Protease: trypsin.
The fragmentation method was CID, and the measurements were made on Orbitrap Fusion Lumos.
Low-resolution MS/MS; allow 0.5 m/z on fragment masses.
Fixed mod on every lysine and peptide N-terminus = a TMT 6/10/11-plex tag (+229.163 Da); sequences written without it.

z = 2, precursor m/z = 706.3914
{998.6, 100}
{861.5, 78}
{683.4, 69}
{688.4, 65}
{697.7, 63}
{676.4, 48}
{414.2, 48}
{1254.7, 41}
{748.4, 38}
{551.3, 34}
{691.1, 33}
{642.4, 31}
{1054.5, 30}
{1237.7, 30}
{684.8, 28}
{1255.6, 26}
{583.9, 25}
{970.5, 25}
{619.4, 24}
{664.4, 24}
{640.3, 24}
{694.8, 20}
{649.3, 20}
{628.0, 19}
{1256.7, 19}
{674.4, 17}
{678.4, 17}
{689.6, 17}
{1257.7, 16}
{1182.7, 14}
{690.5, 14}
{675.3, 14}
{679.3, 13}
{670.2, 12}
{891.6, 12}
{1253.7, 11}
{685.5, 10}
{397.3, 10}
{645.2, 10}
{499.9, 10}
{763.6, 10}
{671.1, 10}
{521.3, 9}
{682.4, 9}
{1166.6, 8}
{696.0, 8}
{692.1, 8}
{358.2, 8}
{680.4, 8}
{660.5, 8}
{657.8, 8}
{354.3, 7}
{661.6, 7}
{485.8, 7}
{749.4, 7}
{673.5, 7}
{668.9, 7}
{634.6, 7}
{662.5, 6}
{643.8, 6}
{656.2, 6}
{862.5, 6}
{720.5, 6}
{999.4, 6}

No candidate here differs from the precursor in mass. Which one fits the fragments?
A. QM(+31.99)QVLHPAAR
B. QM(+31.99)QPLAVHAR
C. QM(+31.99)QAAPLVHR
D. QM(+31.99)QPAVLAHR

A, namely QM(+31.99)QVLHPAAR.

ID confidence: 90%
Assigned peaks:
  358.2 b1
  397.3 y4-17
  414.2 y4
  499.9 b6^2
  521.3 b2
  551.3 y5
  583.9 b8^2
  619.4 b9^2
  649.3 b3
  664.4 y6
  697.7 precursor-18^2
  720.5 a4
  748.4 b4
  749.4 b4 isotope
  763.6 y7
  861.5 b5
  862.5 b5 isotope
  891.6 y8
  970.5 a6
  998.6 b6
  999.4 b6 isotope
  1054.5 y9
  1166.6 b8
  1237.7 b9